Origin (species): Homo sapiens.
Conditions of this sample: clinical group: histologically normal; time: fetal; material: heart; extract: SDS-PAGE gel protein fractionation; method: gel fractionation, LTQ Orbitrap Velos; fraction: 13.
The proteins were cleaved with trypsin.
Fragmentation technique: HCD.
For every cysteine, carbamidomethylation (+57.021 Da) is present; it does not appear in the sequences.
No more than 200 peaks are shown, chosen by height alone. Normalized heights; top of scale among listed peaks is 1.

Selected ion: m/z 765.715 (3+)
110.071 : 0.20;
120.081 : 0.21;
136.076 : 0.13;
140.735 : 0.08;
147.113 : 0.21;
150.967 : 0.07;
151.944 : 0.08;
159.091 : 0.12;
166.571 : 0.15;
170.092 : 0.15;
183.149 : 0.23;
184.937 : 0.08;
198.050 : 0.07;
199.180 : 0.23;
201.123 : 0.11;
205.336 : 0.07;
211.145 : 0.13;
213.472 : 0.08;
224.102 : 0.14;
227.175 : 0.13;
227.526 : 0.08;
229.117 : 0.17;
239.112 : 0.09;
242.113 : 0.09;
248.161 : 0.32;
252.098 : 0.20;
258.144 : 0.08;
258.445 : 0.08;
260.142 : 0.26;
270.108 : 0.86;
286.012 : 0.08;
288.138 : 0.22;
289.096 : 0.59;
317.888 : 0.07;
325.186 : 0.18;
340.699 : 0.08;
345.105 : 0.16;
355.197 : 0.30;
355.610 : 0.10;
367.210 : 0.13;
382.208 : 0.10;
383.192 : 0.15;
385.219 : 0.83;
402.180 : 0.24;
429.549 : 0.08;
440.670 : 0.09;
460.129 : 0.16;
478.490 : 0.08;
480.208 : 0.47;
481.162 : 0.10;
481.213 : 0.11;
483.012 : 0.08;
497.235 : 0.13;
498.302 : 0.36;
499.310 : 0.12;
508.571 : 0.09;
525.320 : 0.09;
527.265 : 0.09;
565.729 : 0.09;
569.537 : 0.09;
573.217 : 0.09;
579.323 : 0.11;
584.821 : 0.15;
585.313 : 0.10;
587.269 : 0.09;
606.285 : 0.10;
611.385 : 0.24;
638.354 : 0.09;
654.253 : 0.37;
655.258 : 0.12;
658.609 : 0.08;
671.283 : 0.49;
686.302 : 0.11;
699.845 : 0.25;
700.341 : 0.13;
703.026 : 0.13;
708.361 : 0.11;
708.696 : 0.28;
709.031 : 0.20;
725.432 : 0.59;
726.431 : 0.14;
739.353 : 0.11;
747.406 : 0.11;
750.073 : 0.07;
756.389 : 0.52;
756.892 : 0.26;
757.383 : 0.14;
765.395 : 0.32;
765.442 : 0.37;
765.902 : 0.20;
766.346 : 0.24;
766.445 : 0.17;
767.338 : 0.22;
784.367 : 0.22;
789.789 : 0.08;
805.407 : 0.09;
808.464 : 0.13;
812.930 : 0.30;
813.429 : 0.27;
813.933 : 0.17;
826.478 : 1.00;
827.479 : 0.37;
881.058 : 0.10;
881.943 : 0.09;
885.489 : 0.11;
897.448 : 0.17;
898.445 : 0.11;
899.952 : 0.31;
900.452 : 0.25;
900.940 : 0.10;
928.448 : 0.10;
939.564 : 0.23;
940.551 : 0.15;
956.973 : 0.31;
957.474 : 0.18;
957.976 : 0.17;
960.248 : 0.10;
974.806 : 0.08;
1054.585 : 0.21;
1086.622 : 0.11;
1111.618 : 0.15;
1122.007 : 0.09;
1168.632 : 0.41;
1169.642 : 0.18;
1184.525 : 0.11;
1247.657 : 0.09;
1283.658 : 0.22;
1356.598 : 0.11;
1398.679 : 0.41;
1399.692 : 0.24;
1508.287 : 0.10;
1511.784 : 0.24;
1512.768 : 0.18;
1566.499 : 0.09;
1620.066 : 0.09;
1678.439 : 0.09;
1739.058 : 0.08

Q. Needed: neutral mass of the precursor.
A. Using (m/z − 1.00728) × 3, the mass is 2294.123 Da.

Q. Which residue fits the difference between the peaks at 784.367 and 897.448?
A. Difference 113.081, in line with leucine or isoleucine (L/I) (residue mass 113.084).

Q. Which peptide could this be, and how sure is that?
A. (+43.01)-DGPLNMILDDGGDLTNLIHTK
Match confidence: 0.99

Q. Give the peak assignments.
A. imm H (110.071), y1 (147.113), internal PL-CO (183.149), b2-H2O (198.050), internal IL-CO (199.180), internal LD-CO (201.123), internal PL (211.145), internal IL (227.175), internal LD (229.117), internal HT (239.112), y2 (248.161), internal PLN (325.186), internal DDGG (345.105), y3-H2O (367.210), internal GPLN (382.208), y3 (385.219), y4 (498.302), y4 M+1 (499.310), y11++ (584.821), y5 (611.385), b6-NH3 (654.253), b6-NH3 M+1 (655.258), b6 (671.283), y13++ (699.845), y13++ M+1 (700.341), y6 (725.432), y6 M+1 (726.431), y14++ (756.389), y14++ M+1 (756.892), b7-NH3 (767.338), b7 (784.367), y7-H2O (808.464), y15++ (812.930), y15++ M+1 (813.429), y15++ M+2 (813.933), y7 (826.478), y7 M+1 (827.479), b8 (897.448), b8 M+1 (898.445), y8 (939.564), y9 (1054.585), y10 (1111.618), y11 (1168.632), y11 M+1 (1169.642), b11 (1184.525), y12 (1283.658), y13 (1398.679), y13 M+1 (1399.692), y14 (1511.784)

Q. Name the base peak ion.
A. The ion at m/z 826.478 is y7, corresponding to the last 7 residues (TNLIHTK), charge 1+.

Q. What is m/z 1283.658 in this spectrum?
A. What appears at m/z 1283.658 is y12, namely the last 12 residues (DGGDLTNLIHTK), charge 1+.

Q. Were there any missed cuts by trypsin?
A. Missed cleavages: none.

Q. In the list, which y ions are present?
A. y1, y2, y3, y4, y5, y6, y7, y8, y9, y10, y11, y12, y13, y14 and y15.